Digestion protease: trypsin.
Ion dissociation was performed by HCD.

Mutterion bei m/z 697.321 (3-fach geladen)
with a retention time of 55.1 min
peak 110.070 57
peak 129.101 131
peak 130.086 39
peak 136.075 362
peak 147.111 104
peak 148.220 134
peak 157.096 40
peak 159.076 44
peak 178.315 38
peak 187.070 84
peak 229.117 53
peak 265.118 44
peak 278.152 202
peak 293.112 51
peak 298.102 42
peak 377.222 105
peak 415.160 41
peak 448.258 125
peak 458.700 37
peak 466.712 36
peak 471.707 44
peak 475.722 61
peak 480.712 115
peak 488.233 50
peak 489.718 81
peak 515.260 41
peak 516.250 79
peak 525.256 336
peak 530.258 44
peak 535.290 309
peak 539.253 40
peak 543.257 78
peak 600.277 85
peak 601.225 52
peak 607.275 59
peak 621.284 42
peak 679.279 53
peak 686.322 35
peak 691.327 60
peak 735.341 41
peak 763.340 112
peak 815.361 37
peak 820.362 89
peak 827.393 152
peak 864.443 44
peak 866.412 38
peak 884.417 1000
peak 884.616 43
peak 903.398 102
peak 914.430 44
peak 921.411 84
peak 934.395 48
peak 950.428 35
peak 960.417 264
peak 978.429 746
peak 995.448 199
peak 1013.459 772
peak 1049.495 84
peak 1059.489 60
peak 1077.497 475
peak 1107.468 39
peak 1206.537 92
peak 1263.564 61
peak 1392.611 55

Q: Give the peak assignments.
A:
Imm-H 110.07
y1-H2O 129.10
y1-NH3 130.09
Imm-Y 136.08
y1 147.11
internal-GV 157.10
internal-GT 159.08
internal-EG 187.07
internal-VE 229.12
a2 265.12
y2 278.15
b2 293.11
y3 377.22
y4 448.26
b9-H2O++ 480.71
b9++ 489.72
a4 515.26
y5 535.29
b10++ 539.25
b4 543.26
b5 600.28
a6 735.34
b6 763.34
b7 820.36
y7 827.39
y8-H2O 866.41
y8 884.42
b8-H2O 903.40
b8 921.41
a9 950.43
b9-H2O 960.42
b9 978.43
y9-H2O 995.45
y9 1013.46
b10-H2O 1059.49
b10 1077.50
b11 1206.54
b12 1263.56
b13 1392.61

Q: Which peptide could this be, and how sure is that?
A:
1. YELHGYGTGVEGEYSAVMK | 99%

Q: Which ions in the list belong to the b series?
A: b2, b4, b5, b6, b7, b8, b9, b10, b11, b12 and b13.

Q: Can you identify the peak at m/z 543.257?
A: m/z 543.257 is due to b4, that is, the first 4 residues (YELH), charge 1+.